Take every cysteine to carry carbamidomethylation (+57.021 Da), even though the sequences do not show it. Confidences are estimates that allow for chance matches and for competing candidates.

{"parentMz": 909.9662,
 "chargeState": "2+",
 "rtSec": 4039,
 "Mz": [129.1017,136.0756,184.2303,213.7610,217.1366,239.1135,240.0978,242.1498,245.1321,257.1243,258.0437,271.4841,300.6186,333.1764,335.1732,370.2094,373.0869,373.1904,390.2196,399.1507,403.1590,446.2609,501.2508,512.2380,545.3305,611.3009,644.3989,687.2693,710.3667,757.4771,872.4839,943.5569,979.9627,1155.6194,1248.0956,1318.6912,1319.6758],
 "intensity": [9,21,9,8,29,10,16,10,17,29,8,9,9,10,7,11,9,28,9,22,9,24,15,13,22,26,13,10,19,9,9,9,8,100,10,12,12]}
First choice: MLQQYPDADIVVLGEK
Reliability: near certain
Runners-up: none
Mods: none | Chemical formula: C81H131N19O26S | Precursor mass error: -3.0 ppm | Matched intensity: 70% | Cleavages seen: 9 of 15 | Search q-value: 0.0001 | Taxon: Aspergillus brasiliensis | Neutral mass: 1817.918 Da | Residues the ladder does not order: M1-L2, P6-D9, G14-K16
Matched peaks: {"y1-H2O": 129.1017, "immonium Y": 136.0756, "a2": 217.1366, "int(LQ)": 242.1498, "b2": 245.1321, "int(QQ)": 257.1243, "y3": 333.1764, "int(LQQ)": 370.2094, "b3": 373.1904, "int(PDAD)": 399.1507, "y4": 446.2609, "b4": 501.2508, "int(PDADI)": 512.2380, "y5": 545.3305, "int(PDADIV)": 611.3009, "y6": 644.3989, "y7": 757.4771, "y11": 1155.6194, "y12": 1318.6912}

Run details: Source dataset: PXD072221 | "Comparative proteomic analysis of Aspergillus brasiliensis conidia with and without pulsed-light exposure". The origin of the sample is Aspergillus brasiliensis CBS 101740. Sample details: strain: CBS 101740; material: conidia; treatment: pulsed light; dose: 1.24 J/cm2. Enzymatic digestion was performed using trypsin. The mass spectrometer used for acquisition was Q Exactive HF.